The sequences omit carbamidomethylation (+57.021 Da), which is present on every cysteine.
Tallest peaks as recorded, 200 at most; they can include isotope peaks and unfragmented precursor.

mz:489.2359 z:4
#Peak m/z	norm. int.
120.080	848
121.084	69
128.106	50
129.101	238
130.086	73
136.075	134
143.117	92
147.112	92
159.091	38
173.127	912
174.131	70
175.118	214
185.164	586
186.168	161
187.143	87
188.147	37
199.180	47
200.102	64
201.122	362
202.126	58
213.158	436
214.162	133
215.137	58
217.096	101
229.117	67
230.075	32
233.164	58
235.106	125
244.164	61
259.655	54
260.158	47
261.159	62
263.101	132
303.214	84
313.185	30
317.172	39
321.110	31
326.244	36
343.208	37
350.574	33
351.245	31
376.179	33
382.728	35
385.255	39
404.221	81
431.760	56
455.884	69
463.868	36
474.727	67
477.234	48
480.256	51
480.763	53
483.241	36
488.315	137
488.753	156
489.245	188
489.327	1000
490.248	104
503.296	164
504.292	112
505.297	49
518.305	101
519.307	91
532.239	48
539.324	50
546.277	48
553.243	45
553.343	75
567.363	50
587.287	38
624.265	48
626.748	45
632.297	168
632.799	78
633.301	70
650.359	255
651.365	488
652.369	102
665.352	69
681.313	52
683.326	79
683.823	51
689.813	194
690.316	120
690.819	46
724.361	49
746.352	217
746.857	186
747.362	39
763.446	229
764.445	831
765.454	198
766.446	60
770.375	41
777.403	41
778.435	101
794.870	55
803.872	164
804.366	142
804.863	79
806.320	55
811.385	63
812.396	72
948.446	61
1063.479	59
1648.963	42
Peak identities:
173.127 a2
120.080 imm. F
201.122 b2
746.352 y12++
175.118 y1
689.813 y11++
746.857 y12++ 13C
632.297 y10++
803.872 y13++
136.075 imm. Y
690.316 y11++ 13C
303.214 y2
632.799 y10++ 13C
633.301 y10++ 13C2
174.131 a2 13C
121.084 imm. F 13C
474.727 y7++
811.385 y6
948.446 y7
1063.479 y8
202.126 b2 13C
794.870 y13-H2O++
724.361 y5
532.239 y8++
690.819 y11++ 13C2
747.362 y12++ 13C2
Ranking: {"TVFDLDSLDHSEYEKR": "99%"}
Mods: none; Molecular formula: C85H128N22O31; Precursor error: +1.5 ppm; Intensity explained: 33%; Backbone bonds with an ion: 11 of 15; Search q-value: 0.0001; Precursor neutral mass: 1952.914 Da; Order not shown by the fragments: T1-V2, S7-L8, E12-E14

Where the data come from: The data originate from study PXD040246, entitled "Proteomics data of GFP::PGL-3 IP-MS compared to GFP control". The specimen is from Caenorhabditis elegans. Embryo extracts incubated with GFP-Trap beads, washed, boiled in SDS buffer, SDS-PAGE and in-gel digestion; nanoLC (C18, 73-min gradient) on Orbitrap Exploris 480 with FAIMS Pro (CV -45/-65), DDA, label-free quantification. Sample details: material: embryos; treatment: heat stress (26 °C); extract: GFP-Trap immunoprecipitation. Protease for the digest: trypsin. Note that the data were acquired on Orbitrap Exploris 480 with HCD fragmentation.